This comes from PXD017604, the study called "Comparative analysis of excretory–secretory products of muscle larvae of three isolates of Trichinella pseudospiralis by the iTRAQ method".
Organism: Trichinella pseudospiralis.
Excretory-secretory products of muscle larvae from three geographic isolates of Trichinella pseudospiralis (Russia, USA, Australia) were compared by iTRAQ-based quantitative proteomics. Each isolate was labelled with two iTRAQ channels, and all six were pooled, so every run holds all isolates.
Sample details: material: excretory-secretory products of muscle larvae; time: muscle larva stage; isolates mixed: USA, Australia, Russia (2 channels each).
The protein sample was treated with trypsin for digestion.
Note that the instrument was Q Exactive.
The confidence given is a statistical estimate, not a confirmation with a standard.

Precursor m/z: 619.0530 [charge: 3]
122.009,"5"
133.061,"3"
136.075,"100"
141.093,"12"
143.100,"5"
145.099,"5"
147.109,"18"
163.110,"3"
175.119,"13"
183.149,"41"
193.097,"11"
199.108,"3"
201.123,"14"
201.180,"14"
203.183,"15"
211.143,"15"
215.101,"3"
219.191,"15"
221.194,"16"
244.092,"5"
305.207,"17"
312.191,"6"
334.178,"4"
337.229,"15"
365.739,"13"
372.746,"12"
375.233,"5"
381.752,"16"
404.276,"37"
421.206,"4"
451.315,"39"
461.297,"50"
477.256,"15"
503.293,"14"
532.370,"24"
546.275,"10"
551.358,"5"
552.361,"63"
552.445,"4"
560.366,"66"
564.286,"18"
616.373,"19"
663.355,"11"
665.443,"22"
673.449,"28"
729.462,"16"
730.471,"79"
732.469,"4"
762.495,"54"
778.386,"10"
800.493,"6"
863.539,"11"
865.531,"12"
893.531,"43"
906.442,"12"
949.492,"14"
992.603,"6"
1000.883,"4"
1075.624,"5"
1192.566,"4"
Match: [iTRAQ8plex]-VGVIGYVTPLTK[iTRAQ8plex] (0.99)
Cleavages seen: 11 of 11
Neutral mass: 1854.137 Da
Ions assigned: y1 = 451.315 | y2 = 552.361 | y3 = 665.443 | y4 = 762.495 | y4++ = 381.752 | y5 = 863.539 | b1 = 404.276 | b2 = 461.297 | b3 = 560.366 | b4 = 673.449 | b5 = 730.471 | b6 = 893.531 | b7 = 992.603 | y4-H2O++ = 372.746 | b8-H2O = 1075.624 | a3 = 532.370 | a6 = 865.531 | int(PL-CO) = 183.149 | int(TP) = 199.108 | int(VT) = 201.123 | int(PL) = 211.143 | int(TPL) = 312.191 | int(GYVT) = 421.206 | imm Y = 136.075 | tag ion = 305.207